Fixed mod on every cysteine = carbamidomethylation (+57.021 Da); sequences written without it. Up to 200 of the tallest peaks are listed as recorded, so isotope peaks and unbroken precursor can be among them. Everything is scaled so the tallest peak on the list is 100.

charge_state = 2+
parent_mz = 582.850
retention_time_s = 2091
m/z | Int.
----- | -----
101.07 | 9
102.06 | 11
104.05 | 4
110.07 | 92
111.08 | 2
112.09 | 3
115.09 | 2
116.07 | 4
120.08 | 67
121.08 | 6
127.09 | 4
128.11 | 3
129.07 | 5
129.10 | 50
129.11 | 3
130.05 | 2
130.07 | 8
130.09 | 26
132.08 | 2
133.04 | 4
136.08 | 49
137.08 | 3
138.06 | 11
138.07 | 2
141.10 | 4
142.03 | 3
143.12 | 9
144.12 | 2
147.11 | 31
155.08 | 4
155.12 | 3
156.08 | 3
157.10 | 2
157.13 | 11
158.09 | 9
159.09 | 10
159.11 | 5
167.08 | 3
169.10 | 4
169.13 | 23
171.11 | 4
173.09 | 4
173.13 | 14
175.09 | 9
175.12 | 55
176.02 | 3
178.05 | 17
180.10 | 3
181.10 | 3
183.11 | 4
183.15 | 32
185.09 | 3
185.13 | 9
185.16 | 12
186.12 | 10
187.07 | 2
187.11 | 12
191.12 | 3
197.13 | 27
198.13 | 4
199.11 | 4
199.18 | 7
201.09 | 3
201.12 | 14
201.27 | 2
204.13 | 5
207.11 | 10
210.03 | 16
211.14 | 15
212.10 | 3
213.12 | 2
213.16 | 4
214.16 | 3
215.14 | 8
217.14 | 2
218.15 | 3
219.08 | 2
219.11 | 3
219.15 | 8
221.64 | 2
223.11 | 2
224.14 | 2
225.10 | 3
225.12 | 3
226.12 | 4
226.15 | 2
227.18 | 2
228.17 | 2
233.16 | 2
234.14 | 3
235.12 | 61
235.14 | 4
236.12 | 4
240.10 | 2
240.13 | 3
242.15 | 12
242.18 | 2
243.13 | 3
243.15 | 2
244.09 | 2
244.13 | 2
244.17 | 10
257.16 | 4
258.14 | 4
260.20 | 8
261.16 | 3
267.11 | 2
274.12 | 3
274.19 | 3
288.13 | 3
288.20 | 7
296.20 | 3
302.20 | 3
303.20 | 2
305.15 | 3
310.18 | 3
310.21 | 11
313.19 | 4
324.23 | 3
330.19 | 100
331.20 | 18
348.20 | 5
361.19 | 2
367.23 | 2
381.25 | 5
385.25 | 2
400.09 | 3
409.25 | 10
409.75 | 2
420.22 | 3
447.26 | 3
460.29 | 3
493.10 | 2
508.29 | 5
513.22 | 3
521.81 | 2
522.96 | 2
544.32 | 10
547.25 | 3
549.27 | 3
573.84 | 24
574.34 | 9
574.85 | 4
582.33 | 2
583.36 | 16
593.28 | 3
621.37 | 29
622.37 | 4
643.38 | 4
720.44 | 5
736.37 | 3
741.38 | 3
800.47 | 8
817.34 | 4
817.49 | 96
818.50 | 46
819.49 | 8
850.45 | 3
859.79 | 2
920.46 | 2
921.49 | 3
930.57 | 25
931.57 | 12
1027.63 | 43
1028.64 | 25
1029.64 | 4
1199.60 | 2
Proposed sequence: HPLPVLAYVR (99%)
Bonds covered: 8 of 9
From protein: Hyaluronidase-3 (HYAL3, O43820)
Organism: Homo sapiens
Identified fragments: 110.07 [imm. H], 111.08 [imm. H M+1], 112.09 [imm. R-NH3], 129.11 [imm. R], 136.08 [imm. Y], 137.08 [imm. Y M+1], 157.13 [LA-CO internal], 158.09 [y1-NH3], 169.13 [PV-CO internal], 175.12 [y1], 183.15 [PL-CO internal], 185.13 [LA internal], 185.16 [VL-CO internal], 197.13 [PV internal], 198.13 [PV internal M+1], 211.14 [PL internal], 213.16 [VL internal], 235.12 [b2], 236.12 [b2 M+1], 257.16 [y2-NH3], 274.19 [y2], 310.21 [LPV internal], 330.19 [b3-H2O], 331.20 [b3-H2O M+1], 348.20 [b3], 381.25 [PVLA internal], 409.25 [y7++], 409.75 [y7++ M+1], 420.22 [y3-NH3], 447.26 [VLAY internal], 508.29 [y4], 544.32 [b5], 573.84 [precursor-H2O++], 574.34 [precursor-H2O++ M+1], 574.85 [precursor-H2O++ M+2], 621.37 [y5], 622.37 [y5 M+1], 643.38 [PVLAYV internal], 720.44 [y6], 800.47 [y7-NH3], 817.49 [y7], 818.50 [y7 M+1], 930.57 [y8], 931.57 [y8 M+1], 1027.63 [y9], 1028.64 [y9 M+1], 1029.64 [y9 M+2]

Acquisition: The sample was obtained from Homo sapiens. The sample: material: ejaculated spermatozoa. Cleavage enzyme: trypsin. Fragmentation was carried out by HCD.